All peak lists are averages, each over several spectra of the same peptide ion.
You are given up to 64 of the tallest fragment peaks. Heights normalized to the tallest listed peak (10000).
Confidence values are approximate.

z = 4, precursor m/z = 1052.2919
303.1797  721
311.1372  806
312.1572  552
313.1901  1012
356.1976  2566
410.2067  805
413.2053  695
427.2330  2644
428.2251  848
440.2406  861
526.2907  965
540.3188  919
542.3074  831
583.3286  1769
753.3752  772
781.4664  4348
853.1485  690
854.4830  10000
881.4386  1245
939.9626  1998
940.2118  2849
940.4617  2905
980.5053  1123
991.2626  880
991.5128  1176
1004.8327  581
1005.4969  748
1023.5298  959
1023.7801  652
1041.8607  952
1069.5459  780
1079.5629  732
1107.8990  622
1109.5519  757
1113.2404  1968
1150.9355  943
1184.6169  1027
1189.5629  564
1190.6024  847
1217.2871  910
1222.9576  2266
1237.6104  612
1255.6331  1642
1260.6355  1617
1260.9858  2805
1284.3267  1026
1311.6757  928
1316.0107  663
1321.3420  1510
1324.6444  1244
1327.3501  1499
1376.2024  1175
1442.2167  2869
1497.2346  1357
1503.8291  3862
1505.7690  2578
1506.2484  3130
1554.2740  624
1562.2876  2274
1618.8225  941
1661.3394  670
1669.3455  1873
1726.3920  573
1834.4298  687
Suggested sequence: VQQAIDTITLLQMEIEELKEKNNSLSQEVQNAQHQR, probability 0.99
PTMs: none | Calculated mass: 4205.1386 Da | Explained intensity: 38% | Protein match: Cell division protein ZapB (zapB, P0AF36) | Protein's organism: Escherichia coli
Annotation: 303.1797 y2 | 313.1901 QAI internal | 356.1976 b3 | 410.2067 b4-NH3 | 413.2053 y10 3+ | 427.2330 b4 | 440.2406 y3 | 540.3188 b5 | 753.3752 y6 | 881.4386 y7 | 980.5053 y8 | 1005.4969 y17 2+ | 1041.8607 y26 3+ | 1069.5459 y18 2+ | 1079.5629 y27 3+ | 1109.5519 y9 | 1113.2404 y28 3+ | 1150.9355 y29 3+ | 1184.6169 y30 3+ | 1190.6024 y20 2+ | 1222.9576 y31 3+ | 1237.6104 y10 | 1284.3267 y33 3+ | 1311.6757 y22 2+ | 1324.6444 y11 | 1376.2024 y23 2+ | 1497.2346 y25-NH3 2+ | 1562.2876 y26 2+ | 1618.8225 y27 2+ | 1669.3455 y28 2+

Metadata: Species of origin: Escherichia coli. Peptides were fragmented with HCD.